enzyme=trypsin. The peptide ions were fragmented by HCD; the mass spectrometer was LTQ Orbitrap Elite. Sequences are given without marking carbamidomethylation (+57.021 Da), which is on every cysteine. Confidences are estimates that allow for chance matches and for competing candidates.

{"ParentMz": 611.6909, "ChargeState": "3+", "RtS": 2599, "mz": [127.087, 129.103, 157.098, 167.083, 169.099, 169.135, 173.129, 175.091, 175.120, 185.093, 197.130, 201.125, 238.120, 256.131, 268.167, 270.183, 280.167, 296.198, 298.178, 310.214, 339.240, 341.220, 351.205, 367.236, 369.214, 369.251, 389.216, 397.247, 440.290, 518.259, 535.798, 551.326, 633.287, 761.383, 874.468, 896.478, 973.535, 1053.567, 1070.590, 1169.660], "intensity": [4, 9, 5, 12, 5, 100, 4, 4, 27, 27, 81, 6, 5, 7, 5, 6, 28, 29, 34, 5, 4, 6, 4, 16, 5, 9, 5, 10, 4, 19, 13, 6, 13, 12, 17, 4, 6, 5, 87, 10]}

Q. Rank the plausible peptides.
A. PVVAPSIVPVLKDEVDR - firm, 99%

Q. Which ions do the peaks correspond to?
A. 169.135 is a2 | 1070.590 is y9 | 197.130 is b2 | 298.178 is PSI internal | 296.198 is b3 | 280.167 is PSI-H2O internal | 175.120 is y1 | 185.093 is PS internal | 518.259 is y4 | 874.468 is y7 | 367.236 is b4 | 633.287 is y5 | 535.798 is y9^2 | 167.083 is PS-H2O internal | 761.383 is y6 | 1169.660 is y10 | 397.247 is PSIV internal | 256.131 is APS internal | 973.535 is y8 | 270.183 is VVA internal | 551.326 is b6 | 201.125 is SI internal | 268.167 is VAP internal | 1053.567 is y9-NH3 | 389.216 is y3 | 169.099 is AP internal | 310.214 is IVP internal | 369.214 is APSI internal | 238.120 is APS-H2O internal | 157.098 is PS-CO internal | 173.129 is SI-CO internal | 339.240 is a4

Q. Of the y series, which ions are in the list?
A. y1, y3, y4, y5, y6, y7, y8, y9 and y10.

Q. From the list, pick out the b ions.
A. b2, b3, b4 and b6.

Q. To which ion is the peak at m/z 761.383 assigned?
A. The signal at m/z 761.383 is annotated y6: the last 6 residues (KDEVDR), charge 1+.

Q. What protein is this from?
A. Cleavage stimulation factor subunit 3 (CSTF3, Q12996), residues 561 to 577.